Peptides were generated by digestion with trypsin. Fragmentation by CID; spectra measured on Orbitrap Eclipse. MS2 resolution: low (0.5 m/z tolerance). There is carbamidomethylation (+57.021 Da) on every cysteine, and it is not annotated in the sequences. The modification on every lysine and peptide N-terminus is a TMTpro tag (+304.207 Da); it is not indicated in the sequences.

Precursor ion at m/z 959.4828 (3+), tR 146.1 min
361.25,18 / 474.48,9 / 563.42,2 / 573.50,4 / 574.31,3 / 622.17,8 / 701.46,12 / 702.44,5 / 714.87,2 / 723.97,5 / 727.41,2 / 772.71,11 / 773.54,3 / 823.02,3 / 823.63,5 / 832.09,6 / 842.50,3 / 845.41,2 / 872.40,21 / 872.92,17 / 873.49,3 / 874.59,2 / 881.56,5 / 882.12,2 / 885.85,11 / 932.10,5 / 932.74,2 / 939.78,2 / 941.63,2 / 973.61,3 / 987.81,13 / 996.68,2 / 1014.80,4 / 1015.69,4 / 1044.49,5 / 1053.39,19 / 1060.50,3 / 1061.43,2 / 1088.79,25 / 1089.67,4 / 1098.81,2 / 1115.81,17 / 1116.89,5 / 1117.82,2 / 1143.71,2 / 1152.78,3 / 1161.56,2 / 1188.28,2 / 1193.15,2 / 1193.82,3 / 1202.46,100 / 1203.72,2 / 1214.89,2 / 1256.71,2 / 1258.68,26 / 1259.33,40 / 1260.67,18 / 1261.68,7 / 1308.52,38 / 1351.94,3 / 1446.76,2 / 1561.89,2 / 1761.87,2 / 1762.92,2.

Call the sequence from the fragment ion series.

Precursor (3+) at m/z 959.4828: neutral mass 2875.427 Da.

Starting from water plus a proton (19.018), the y series reads from the C-terminus:
y(n) 361.25: +342.23 = a gap that fits R + W (order open)
y(n) 474.48: +113.23 = L/I
y(n) 573.50: +99.02 = V
y(n) 701.46: +127.96 = Q
y(n) 772.71: +71.25 = A
y(n) 885.85: +113.14 = L/I
y(n) 1014.80: +128.95 = E
y(n) 1115.81: +101.01 = T
y(n) 1214.89: +99.08 = V
Subtract the last y ion from the whole peptide (MH+): 1661.54 = residues not identified by this step

b series (read from the N-terminus; start 1.007, a proton):
b(n) 842.50: +841.49 = residues not identified by this step
b(n) 973.61: +131.11 = M
b(n) 1060.50: +86.89 = S
b(n) 1161.56: +101.06 = T
b(n) 1260.67: +99.11 = V
b(n) 1446.76: +186.09 = a gap that fits W, or A + D, or E + G, or S + V (order open)
b(n) 1561.89: +115.13 = D
b(n) 1761.87: +199.98 = a gap that fits A + E, or L/I + S, or T + V (order open)

Joining the ladders at b 1561.89 and y 1214.89: 100.66 = T

Sequence with mass gaps: [gap 841.49]MSTV[gap 186.09]DTVTELAQVL[gap 342.23]. Each L may be isoleucine.

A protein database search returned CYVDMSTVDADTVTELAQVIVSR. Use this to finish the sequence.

841.49 = (tmtpro)-C(cam)YVD (calculated 841.396)
186.09 = DA (calculated 186.064)
342.23 = VSR (calculated 342.202)
Total: 2875.427 Da calculated, 2875.427 Da from the precursor.

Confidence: very strong
Labelled peaks:
y3	361.25
y4	474.48
y5	573.50
y6	701.46
y6 isotope	702.44
y7	772.71
y7 isotope	773.54
b12-H2O 2+	823.02
b12 2+	832.09
b4	842.50
b13-H2O 2+	872.40
b13 2+	881.56
y8	885.85
b14 2+	932.10
b5	973.61
b15-H2O 2+	987.81
y9	1014.80
b16 2+	1053.39
b6	1060.50
b6 isotope	1061.43
b17 2+	1088.79
y10	1115.81
y10 isotope	1116.89
b18 2+	1152.78
b7	1161.56
b19 2+	1202.46
y11	1214.89
b20 2+	1258.68
b8	1260.67
b8 isotope	1261.68
b21 2+	1308.52
b22 2+	1351.94
b10	1446.76
b11	1561.89
b13	1761.87
b13 isotope	1762.92